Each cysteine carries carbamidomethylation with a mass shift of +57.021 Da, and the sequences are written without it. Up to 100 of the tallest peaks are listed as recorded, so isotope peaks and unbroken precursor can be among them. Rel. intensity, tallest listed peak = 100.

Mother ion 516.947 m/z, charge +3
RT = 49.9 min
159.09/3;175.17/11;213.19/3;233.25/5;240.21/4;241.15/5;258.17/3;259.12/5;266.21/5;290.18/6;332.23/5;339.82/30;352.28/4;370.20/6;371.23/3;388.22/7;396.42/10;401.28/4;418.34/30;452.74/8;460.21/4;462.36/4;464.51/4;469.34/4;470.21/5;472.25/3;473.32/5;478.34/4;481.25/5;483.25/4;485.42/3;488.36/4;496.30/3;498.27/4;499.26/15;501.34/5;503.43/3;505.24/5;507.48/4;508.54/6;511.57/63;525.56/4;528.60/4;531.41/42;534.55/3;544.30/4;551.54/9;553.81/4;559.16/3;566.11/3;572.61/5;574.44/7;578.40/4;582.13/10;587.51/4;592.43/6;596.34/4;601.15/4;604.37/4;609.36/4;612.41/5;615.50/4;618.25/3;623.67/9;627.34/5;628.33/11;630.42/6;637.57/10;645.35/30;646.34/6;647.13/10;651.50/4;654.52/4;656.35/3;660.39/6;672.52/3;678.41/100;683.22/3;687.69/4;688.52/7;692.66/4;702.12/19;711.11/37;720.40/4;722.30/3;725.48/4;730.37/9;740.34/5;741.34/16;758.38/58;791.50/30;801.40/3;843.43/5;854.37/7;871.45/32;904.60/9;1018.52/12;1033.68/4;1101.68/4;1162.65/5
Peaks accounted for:
* 175.17 = y1+
* 290.18 = y2+
* 418.34 = y3+
* 531.41 = y4+
* 678.41 = y5+
* 339.82 = y5++
* 791.50 = y6+
* 396.42 = y6++
* 904.60 = y7+
* 452.74 = y7++
* 1033.68 = y8+
* 1162.65 = y9+
* 582.13 = y9++
* 711.11 = y11++
* 258.17 = b2+
* 645.35 = b5+
* 758.38 = b6+
* 871.45 = b7+
* 1018.52 = b8+
* 630.42 = b10++
* 401.28 = y3-NH3+
* 660.39 = y5-H2O+
* 637.57 = y10-H2O++
* 702.12 = y11-H2O++
* 241.15 = b2-NH3+
* 370.20 = b3-NH3+
* 498.27 = b4-H2O+
* 499.26 = b4-NH3+
* 628.33 = b5-NH3+
* 741.34 = b6-NH3+
* 730.37 = a6+
Call: KEEEELIFLKDR
Assignment confidence: firm
Elemental formula: C69H113N17O23 | Intensity explained: 61% | Bonds covered: 11 of 11 | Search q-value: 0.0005

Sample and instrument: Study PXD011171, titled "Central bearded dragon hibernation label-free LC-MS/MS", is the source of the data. The biological material was derived from Pogona vitticeps. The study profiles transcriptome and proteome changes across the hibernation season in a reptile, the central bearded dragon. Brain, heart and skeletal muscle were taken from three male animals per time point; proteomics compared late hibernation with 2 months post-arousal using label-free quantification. Digested with trypsin. Instrument used: Orbitrap Fusion Lumos. Fragments were measured at unit resolution, so match them within 0.5 m/z.